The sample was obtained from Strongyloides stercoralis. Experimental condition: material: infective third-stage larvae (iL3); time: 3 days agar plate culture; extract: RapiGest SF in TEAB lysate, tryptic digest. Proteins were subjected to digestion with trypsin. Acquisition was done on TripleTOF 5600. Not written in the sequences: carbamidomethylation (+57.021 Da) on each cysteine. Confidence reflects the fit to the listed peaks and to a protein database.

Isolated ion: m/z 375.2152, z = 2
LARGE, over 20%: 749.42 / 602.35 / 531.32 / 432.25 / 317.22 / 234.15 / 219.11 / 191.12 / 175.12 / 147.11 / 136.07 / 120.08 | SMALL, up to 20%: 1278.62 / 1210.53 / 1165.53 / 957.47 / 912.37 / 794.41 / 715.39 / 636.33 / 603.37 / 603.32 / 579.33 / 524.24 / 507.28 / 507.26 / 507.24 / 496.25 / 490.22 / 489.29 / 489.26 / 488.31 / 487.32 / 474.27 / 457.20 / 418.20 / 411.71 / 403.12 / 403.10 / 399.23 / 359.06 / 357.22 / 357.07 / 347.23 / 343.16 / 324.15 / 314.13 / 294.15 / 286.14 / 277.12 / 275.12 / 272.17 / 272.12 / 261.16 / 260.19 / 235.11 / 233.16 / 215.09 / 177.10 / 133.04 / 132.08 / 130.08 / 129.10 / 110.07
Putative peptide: FAVDGLK (prob. 99%)
Modifications: none | Chemical formula: C35H56N8O10 | Theoretical neutral mass: 748.4119 Da | Cleavages seen: 6 of 6 | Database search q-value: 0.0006 | Neutral mass: 748.416 Da
What each peak is: 531.32 -> y5, 120.08 -> Imm-F, 602.35 -> y6, 317.22 -> y3, 432.25 -> y4, 191.12 -> a2, 219.11 -> b2, 147.11 -> y1, 129.10 -> y1-H2O, 272.12 -> internal VDG, 130.08 -> y1-NH3, 490.22 -> b5, 260.19 -> y2, 286.14 -> internal AVD, 603.32 -> b6